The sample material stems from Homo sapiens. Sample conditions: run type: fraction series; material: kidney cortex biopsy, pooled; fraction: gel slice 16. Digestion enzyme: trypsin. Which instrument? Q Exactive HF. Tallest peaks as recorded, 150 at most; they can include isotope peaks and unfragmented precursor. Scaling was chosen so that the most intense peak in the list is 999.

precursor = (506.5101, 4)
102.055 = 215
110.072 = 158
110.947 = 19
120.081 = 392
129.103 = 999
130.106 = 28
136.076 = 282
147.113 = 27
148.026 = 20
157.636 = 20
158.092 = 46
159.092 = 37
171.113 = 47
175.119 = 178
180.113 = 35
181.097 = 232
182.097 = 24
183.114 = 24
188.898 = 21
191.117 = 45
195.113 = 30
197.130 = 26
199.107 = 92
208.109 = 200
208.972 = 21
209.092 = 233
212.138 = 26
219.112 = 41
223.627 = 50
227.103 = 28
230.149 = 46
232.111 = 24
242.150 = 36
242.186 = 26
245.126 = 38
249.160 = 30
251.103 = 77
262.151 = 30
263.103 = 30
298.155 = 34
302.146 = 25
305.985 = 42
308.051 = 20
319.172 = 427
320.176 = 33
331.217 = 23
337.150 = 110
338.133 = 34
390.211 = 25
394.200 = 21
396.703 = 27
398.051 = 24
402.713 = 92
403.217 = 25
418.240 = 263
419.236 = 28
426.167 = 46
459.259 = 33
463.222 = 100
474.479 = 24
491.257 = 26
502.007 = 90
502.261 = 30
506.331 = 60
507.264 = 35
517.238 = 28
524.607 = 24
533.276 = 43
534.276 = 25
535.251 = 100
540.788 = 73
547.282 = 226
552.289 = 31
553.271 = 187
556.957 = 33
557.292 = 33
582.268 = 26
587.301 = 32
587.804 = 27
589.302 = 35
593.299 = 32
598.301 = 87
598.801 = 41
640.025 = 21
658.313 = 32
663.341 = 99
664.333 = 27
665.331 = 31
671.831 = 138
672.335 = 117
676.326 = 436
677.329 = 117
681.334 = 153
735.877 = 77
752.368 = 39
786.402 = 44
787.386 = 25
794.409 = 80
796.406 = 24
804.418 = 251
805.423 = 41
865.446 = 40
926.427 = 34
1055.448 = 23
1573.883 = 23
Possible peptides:
  QPEPTKFDYLKEEVGSR	99%
Mods: none | Chemical formula: C90H139N23O30 | Calculated monoisotopic mass: 2022.0058 Da | Error: +2.7 ppm | Share of listed intensity explained: 65% | Bonds covered: 14 of 16 | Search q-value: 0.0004 | From protein: Arginine-hydroxylase NDUFAF5, mitochondrial (NDUFAF5, Q5TEU4) | Position in protein: 62-78 | Order not fixed by the main ion series: Q1-E3
Fragment assignments: 102.055 -> imm(E) | 120.081 -> imm(F) | 136.076 -> imm(Y) | 158.092 -> y1-NH3+ | 171.113 -> internal PT-CO | 175.119 -> y1+ | 181.097 -> internal PT-H2O | 199.107 -> internal PT | 208.109 -> b2-H2O+ | 209.092 -> b2-NH3+ | 212.138 -> internal TK-H2O | 227.103 -> internal PE | 230.149 -> internal TK | 242.186 -> internal LK | 245.126 -> y2-NH3+ | 262.151 -> y2+ | 263.103 -> internal FD | 302.146 -> y3-NH3+ | 319.172 -> y3+ | 320.176 -> y3+ M+1 | 337.150 -> b3-H2O+ | 338.133 -> b3-NH3+ | 394.200 -> y7-NH3++ | 402.713 -> y7++ | 403.217 -> y7++ M+1 | 418.240 -> y4+ | 426.167 -> internal FDY | 459.259 -> y8++ | 463.222 -> b8-H2O++ | 502.007 -> p-H2O++++ | 502.261 -> p-H2O++++ M+1 | 524.607 -> y13+++ | 535.251 -> b5-H2O+ | 540.788 -> y9++ | 547.282 -> y5+ | 556.957 -> y14+++ | 557.292 -> y14+++ M+1 | 589.302 -> y10-H2O++ | 598.301 -> y10++ | 598.801 -> y10++ M+1 | 658.313 -> y6-H2O+ | 663.341 -> b6-H2O+ | 664.333 -> b6-NH3+ | 671.831 -> y11++ | 672.335 -> y11++ M+1 | 676.326 -> y6+ | 677.329 -> y6+ M+1 | 735.877 -> y12++ | 786.402 -> y13++ | 787.386 -> y7-NH3+ | 804.418 -> y7+ | 805.423 -> y7+ M+1 | 926.427 -> b8-NH3+